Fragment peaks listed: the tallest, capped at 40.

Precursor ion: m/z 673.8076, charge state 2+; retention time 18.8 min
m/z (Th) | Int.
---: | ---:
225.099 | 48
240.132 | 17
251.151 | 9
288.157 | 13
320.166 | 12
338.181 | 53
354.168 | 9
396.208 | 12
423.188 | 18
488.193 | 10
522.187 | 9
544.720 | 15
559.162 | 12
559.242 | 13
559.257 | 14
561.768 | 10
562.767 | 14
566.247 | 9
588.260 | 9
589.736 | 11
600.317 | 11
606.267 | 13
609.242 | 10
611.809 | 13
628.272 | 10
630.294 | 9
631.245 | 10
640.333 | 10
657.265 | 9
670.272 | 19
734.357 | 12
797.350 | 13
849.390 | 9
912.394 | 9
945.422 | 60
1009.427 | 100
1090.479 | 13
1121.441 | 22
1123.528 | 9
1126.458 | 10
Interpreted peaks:
225.099 → b2
320.166 → b3-H2O
338.181 → b3
423.188 → y3
561.768 → y10++
630.294 → y11++
797.350 → y7
912.394 → y8
1009.427 → y9
Peptide matches:
#1 SHIPDGPGYM(ox)EK [99%]
Chemical formula: C58H87N15O20S | Calculated mass: 1345.5973 Da | Precursor error: +2.5 ppm | Matched intensity: 40% | Bonds covered: 6 of 11 | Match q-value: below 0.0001 | Species: Caulobacter vibrioides | Precursor neutral mass: 1345.601 Da

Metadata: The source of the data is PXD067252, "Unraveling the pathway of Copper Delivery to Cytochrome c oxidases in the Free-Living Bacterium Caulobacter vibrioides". Material from Caulobacter vibrioides NA1000 was analysed. For digestion, trypsin was used. The measurements were made on timsTOF Pro.